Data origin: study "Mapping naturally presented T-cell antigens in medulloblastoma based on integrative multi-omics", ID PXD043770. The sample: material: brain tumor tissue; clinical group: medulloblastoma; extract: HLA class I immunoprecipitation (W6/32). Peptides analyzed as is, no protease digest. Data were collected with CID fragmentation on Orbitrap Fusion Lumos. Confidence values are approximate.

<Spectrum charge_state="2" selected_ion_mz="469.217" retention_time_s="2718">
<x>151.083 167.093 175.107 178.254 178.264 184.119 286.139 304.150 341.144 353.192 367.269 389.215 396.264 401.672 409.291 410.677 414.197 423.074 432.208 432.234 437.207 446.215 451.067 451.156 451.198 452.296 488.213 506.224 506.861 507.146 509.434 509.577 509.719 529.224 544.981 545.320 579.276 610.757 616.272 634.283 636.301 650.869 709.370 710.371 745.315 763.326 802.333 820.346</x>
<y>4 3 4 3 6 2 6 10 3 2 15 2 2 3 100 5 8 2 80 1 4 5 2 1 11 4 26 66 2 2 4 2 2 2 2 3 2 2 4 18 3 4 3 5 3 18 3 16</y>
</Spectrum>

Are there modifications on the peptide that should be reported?
Negative.

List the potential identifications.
{"ETAGFQEGV": 0.99}

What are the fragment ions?
175.107 (y2), 304.150 (y3), 432.208 (y4), 579.276 (y5), 636.301 (y6), 506.224 (b5), 634.283 (b6), 763.326 (b7), 820.346 (b8), 286.139 (y3-H2O), 414.197 (y4-H2O), 341.144 (b4-H2O), 488.213 (b5-H2O), 616.272 (b6-H2O), 745.315 (b7-H2O), 802.333 (b8-H2O)

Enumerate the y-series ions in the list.
y2, y3, y4, y5 and y6.

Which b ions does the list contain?
b5, b6, b7 and b8.